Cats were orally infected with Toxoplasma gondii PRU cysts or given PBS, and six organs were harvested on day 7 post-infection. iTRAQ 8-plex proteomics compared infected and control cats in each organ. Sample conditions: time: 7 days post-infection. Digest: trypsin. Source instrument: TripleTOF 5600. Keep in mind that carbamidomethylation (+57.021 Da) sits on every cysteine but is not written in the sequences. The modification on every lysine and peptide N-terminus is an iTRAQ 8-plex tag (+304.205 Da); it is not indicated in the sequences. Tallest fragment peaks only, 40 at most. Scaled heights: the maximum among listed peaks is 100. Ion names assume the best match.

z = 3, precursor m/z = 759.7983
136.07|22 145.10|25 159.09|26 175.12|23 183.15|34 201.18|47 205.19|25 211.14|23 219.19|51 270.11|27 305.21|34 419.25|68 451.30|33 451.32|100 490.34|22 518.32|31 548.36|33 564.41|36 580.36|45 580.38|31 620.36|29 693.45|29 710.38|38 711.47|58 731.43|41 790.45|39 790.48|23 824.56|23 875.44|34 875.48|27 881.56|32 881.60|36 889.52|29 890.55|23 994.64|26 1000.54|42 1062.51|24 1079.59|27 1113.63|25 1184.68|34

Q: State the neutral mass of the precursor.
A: Take the m/z, subtract 1.00728, multiply what remains by 3, and you get 2276.373 Da.

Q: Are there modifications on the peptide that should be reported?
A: No, none.

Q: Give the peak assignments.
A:
ion	m/z
y1	451.32
y2	564.41
y3	711.47
b4	731.43
y4	824.56
y5	881.60
b7	1000.54
b8	1113.63
b9	1184.68

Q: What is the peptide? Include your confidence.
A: AVQQPDGLAVLGIFLK (prob. 99%)

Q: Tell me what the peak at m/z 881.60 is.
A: m/z 881.60 represents y5, namely the last 5 residues (GIFLK), charge 1+.

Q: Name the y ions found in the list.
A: y1, y2, y3, y4 and y5.

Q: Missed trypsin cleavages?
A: No site was missed.

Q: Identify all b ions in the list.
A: b4, b7, b8 and b9.